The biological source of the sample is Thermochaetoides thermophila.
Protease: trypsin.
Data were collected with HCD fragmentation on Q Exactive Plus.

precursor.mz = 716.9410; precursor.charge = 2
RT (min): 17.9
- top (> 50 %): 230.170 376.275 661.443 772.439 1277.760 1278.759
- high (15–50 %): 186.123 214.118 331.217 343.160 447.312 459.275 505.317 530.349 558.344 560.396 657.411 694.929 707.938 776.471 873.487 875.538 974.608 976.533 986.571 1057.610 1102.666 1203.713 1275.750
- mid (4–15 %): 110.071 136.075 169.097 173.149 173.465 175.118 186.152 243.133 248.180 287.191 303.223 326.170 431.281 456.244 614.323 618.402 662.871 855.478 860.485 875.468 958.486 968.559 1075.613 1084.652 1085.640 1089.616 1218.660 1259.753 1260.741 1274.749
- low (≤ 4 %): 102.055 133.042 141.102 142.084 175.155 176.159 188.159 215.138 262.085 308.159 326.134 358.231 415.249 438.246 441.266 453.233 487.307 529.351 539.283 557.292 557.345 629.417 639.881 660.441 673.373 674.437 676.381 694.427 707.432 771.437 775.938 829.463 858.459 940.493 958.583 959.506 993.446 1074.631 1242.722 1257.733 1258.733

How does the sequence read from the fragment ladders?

The precursor at m/z 716.9410 with charge 2+ has a neutral mass of 1431.867 Da.

y ions read from the C-terminal end; the starting point is water plus a proton (19.018):
y1 376.275: +357.257 = K(+229.16)
y2 447.312: +71.037 = A
y3 560.396: +113.084 = L/I
y4 661.443: +101.047 = T
y5 776.471: +115.028 = D
y6 875.538: +99.067 = V
y7 974.608: +99.070 = V
y8 1102.666: +128.058 = Q
Difference between MH+ and the last y ion: 330.21 = T with the terminal +229.16

From the N-terminus, the b series, with one proton (1.007) as its origin:
b1 331.217: +330.210 = T with the terminal +229.16
b2 459.275: +128.058 = Q
b3 558.344: +99.069 = V
b4 657.411: +99.067 = V
b5 772.439: +115.028 = D
b6 873.487: +101.048 = T
b7 986.571: +113.084 = L/I
b8 1057.610: +71.039 = A
Mass difference, last b ion to MH+ minus H2O: 357.25 = K(+229.16)

The peptide in the match is (+229.16)-TQVVDTIAK(+229.16), at 1431.870 Da by calculation. The ladders do not distinguish L from I.

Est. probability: 99%
Annotated peaks: y1 (376.275), y2 (447.312), y3 (560.396), y4 (661.443), y5 (776.471), y6 (875.538), y7 (974.608), y8 (1102.666), b1 (331.217), b2 (459.275), b3 (558.344), b4 (657.411), b5 (772.439), b6 (873.487), b7 (986.571), b8 (1057.610), y8-H2O (1084.652), y8-NH3 (1085.640), b2-H2O (441.266), b6-H2O (855.478), b7-H2O (968.559), a1 (303.223), a2 (431.281), a3 (530.349), a4 (629.417), p-H2O 2+ (707.938), internal-TI (215.138), whole tag (230.170)